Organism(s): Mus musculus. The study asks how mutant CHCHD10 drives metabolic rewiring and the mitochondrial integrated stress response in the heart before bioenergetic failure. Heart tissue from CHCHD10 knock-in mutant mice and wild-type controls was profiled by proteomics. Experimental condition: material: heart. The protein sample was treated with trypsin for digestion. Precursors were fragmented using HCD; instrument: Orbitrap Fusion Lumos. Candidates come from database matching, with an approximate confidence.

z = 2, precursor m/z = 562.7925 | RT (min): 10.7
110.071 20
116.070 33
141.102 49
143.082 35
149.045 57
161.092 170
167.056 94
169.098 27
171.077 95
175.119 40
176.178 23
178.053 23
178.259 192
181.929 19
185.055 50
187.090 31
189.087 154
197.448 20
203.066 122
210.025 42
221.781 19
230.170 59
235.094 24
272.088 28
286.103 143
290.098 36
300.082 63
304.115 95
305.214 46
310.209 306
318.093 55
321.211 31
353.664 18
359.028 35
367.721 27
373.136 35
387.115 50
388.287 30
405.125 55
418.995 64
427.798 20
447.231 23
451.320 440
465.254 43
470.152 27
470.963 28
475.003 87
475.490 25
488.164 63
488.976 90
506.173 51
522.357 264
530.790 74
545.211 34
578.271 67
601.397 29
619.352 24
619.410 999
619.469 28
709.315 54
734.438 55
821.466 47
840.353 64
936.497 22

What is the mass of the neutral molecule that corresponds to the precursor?
1123.570 Da, the result of (m/z minus 1.00728) times 2.

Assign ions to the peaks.
y_1 = 451.320, y_2 = 522.357, y_3 = 619.410, y_4 = 734.438, y_4(2+) = 367.721, y_5 = 821.466, y_6 = 936.497, b_2 = 189.087, b_3 = 304.115, b_5 = 506.173, y_3-18 = 601.397, b_2-18 = 171.077, b_3-18 = 286.103, b_4-18 = 373.136, b_5-18 = 488.164, a_2 = 161.092, internal PA-28 = 141.102, internal PA = 169.098, internal SD-18 = 185.055, internal SD = 203.066, internal SDS-18 = 272.088, internal SDS = 290.098, internal DSD-18 = 300.082, internal DSD = 318.093, internal SDSD = 405.125, tag ion = 305.214

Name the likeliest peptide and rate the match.
TSDSDPAK(tmtpro) - near certain, 99%

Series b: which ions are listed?
b2, b3 and b5.

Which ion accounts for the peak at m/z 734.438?
mz=734.438; ion=y_4; description=the last 4 residues (DPAK), charge 1+